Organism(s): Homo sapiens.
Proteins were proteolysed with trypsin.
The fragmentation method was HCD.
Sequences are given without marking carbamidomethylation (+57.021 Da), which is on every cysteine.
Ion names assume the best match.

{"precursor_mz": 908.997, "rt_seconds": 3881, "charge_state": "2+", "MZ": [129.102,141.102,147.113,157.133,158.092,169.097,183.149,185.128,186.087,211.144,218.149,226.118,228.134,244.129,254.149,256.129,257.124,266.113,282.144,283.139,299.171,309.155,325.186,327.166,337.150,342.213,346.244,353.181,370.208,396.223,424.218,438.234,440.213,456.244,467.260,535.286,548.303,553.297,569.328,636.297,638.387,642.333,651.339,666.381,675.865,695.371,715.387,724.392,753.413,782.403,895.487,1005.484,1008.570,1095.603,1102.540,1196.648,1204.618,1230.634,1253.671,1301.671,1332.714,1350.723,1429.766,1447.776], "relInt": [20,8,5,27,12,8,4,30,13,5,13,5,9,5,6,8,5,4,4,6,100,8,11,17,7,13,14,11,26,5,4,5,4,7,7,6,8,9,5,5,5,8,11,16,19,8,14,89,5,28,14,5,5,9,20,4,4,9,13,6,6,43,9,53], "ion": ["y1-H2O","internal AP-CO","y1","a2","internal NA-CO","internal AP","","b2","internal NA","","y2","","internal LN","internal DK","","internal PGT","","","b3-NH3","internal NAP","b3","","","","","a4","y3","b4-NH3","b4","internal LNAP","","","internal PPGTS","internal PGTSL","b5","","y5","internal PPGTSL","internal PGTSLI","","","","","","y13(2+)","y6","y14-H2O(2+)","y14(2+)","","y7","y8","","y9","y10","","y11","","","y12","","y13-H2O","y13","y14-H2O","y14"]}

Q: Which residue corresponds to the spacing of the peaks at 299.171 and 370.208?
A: The separation is 71.037, consistent with alanine (A) at residue mass 71.037.

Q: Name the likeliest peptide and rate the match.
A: ALNAPPGTSLISFSDKAK
P(correct): 0.99

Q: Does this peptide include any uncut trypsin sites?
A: 1, on the C-terminal side of K16.